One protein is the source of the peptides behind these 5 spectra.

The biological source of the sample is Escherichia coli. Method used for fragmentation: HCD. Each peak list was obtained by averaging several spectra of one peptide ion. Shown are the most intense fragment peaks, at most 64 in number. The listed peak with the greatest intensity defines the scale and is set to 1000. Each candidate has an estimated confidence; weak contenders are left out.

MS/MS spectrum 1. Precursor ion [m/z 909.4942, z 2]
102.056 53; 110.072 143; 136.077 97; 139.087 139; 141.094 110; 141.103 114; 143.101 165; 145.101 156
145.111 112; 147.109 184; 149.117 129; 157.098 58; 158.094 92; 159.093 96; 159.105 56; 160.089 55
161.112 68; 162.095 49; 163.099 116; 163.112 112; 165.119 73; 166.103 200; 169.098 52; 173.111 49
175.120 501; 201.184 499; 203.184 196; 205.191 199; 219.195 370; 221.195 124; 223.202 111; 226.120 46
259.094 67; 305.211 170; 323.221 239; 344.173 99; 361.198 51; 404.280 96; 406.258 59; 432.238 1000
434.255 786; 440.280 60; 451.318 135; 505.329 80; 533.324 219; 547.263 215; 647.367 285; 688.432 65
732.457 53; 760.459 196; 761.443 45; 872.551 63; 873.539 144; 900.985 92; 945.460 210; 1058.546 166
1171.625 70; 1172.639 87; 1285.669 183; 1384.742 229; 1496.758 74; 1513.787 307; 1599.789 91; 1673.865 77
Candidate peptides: {"[iTRAQ8plex]-EVNLLGQNVN[Deamidated]AWR": "almost certain"}
What each peak is: y(1) at 175.120 | y(2) at 361.198 | y(3) at 432.238 | y(4) at 547.263 | y(8) at 945.460 | y(9) at 1058.546 | y(10) at 1171.625 | y(11) at 1285.669 | y(12) at 1384.742 | b(1) at 434.255 | b(2) at 533.324 | b(3) at 647.367 | b(4) at 760.459 | b(5) at 873.539 | y(1)-NH3 at 158.094 | y(2)-NH3 at 344.173 | a(1) at 406.258 | a(2) at 505.329 | a(4) at 732.457 | p-NH3^2 at 900.985 | immonium E at 102.056 | immonium W at 159.093 | cleaved tag at 305.211 | y(10) iso1 at 1172.639

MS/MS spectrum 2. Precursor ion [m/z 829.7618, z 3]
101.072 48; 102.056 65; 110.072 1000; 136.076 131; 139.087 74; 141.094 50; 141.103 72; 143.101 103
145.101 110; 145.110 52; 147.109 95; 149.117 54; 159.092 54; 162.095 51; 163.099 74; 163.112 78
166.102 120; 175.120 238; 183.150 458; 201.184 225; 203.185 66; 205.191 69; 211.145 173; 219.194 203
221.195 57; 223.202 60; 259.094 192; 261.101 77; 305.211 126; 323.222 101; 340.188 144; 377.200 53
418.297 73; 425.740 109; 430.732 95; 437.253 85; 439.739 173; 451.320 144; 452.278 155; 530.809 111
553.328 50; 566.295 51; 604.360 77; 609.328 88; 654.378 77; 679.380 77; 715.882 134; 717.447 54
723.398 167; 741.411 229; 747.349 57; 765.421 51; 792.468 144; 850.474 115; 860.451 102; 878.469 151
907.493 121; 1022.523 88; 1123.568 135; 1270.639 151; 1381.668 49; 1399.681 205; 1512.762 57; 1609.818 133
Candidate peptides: {"[iTRAQ8plex]-FTTSHPIEFTDDIIEVYR": "almost certain"}
What each peak is: y(1) at 175.120 | y(3) at 437.253 | y(4) at 566.295 | y(5) at 679.380 | y(6) at 792.468 | y(7) at 907.493 | y(8) at 1022.523 | y(9) at 1123.568 | y(10) at 1270.639 | y(11) at 1399.681 | y(12) at 1512.762 | y(13) at 1609.818 | b(1) at 452.278 | b(2) at 553.328 | b(3) at 654.378 | b(4) at 741.411 | b(5) at 878.469 | b(5)^2 at 439.739 | b(8)^2 at 609.328 | y(11)-H2O at 1381.668 | b(4)-H2O at 723.398 | b(5)-H2O at 860.451 | b(5)-H2O^2 at 430.732 | a(5) at 850.474 | internal-PI-CO at 183.150 | internal-PI at 211.145 | internal-PIE at 340.188 | immonium E at 102.056 | immonium H at 110.072 | immonium Y at 136.076 | cleaved tag at 305.211

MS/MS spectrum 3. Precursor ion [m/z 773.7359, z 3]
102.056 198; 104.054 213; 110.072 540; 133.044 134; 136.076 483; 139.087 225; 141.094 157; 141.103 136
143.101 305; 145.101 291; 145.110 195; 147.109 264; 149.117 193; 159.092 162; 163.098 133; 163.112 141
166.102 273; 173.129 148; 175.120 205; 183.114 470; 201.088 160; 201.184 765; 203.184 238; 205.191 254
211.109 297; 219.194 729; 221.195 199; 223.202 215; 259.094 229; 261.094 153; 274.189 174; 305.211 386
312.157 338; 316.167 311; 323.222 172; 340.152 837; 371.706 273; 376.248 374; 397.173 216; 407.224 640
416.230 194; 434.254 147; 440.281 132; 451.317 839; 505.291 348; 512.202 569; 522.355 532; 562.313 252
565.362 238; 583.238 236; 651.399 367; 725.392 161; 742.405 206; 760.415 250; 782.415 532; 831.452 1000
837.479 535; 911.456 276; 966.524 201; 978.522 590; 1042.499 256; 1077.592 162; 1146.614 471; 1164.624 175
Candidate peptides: {"[iTRAQ8plex]-AEGPTAFVSIMEGC[Carbamidomethyl]NK[iTRAQ8plex]": "almost certain"}
What each peak is: y(1) at 451.317 | y(2) at 565.362 | y(3) at 725.392 | y(4) at 782.415 | y(5) at 911.456 | y(6) at 1042.499 | b(1) at 376.248 | b(2) at 505.291 | b(3) at 562.313 | b(5) at 760.415 | b(6) at 831.452 | b(7) at 978.522 | b(8) at 1077.592 | b(9) at 1164.624 | b(5)-H2O at 742.405 | b(9)-H2O at 1146.614 | immonium E at 102.056 | immonium M at 104.054 | immonium C(cam) at 133.044 | cleaved tag at 305.211

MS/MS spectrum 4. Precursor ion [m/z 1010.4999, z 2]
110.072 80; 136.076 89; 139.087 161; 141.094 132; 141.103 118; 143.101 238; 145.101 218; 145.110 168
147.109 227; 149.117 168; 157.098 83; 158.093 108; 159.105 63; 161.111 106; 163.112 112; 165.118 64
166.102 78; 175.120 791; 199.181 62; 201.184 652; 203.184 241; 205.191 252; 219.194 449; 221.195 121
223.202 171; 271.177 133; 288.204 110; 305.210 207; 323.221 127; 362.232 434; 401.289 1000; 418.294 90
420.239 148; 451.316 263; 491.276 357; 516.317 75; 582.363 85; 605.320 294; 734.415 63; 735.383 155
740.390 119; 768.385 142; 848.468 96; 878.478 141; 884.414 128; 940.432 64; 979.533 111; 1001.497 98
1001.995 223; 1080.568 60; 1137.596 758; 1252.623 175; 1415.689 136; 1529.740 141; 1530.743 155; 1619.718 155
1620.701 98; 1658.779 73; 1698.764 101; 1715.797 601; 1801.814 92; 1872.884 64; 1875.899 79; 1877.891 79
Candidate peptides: {"[iTRAQ8plex]-GENYDGTTGSFADLLR": "almost certain"}
What each peak is: y(1) at 175.120 | y(2) at 288.204 | y(3) at 401.289 | y(4) at 516.317 | y(6) at 734.415 | y(8) at 878.478 | y(9) at 979.533 | y(10) at 1080.568 | y(11) at 1137.596 | y(12) at 1252.623 | y(13) at 1415.689 | y(14) at 1529.740 | y(15) at 1658.779 | b(1) at 362.232 | b(2) at 491.276 | b(3) at 605.320 | b(4) at 768.385 | b(6) at 940.432 | b(13) at 1619.718 | y(1)-NH3 at 158.093 | y(2)-NH3 at 271.177 | b(14)-NH3 at 1715.797 | a(4) at 740.390 | p-H2O^2 at 1001.497 | p-NH3^2 at 1001.995 | immonium Y at 136.076 | cleaved tag at 305.210 | y(14) iso1 at 1530.743 | b(13) iso1 at 1620.701

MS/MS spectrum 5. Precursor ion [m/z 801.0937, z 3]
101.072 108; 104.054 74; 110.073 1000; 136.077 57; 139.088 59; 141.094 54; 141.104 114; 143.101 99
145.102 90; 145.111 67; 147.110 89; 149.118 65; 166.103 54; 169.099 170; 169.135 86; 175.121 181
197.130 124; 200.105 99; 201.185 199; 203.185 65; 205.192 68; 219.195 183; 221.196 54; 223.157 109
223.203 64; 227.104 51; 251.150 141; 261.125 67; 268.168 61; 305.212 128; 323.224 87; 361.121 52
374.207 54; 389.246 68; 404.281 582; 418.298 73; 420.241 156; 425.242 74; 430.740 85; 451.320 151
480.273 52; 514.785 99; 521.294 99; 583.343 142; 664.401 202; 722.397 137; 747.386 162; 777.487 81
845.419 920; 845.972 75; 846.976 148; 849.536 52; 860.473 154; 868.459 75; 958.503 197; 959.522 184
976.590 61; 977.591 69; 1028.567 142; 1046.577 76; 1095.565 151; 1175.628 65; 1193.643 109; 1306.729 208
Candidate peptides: {"[iTRAQ8plex]-DTPELVSFLHLPVQSGSDR": "almost certain"}
What each peak is: y(1) at 175.121 | y(5)^2 at 261.125 | y(8) at 845.419 | y(9) at 958.503 | y(10) at 1095.565 | b(1) at 420.241 | b(2) at 521.294 | b(4) at 747.386 | b(5) at 860.473 | b(7) at 1046.577 | b(8) at 1193.643 | b(9) at 1306.729 | b(10)^2 at 722.397 | b(7)-H2O at 1028.567 | b(8)-H2O at 1175.628 | internal-PV-CO at 169.135 | internal-PV at 197.130 | internal-LH-CO at 223.157 | internal-PE at 227.104 | internal-LH at 251.150 | immonium Q at 101.072 | immonium H at 110.073 | cleaved tag at 305.212 | y(9) iso1 at 959.522

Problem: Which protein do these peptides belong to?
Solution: tRNA-2-methylthio-N(6)-dimethylallyladenosine synthase (miaB, P0AEI1).

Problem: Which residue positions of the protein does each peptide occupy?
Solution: AEGPTAFVSIMEGCNK (144-159), EVNLLGQNVNAWR (195-207), GENYDGTTGSFADLLR (208-223), FTTSHPIEFTDDIIEVYR (236-253), DTPELVSFLHLPVQSGSDR (254-272).

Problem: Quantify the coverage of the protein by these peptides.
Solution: 82 of 474 residues covered (17%).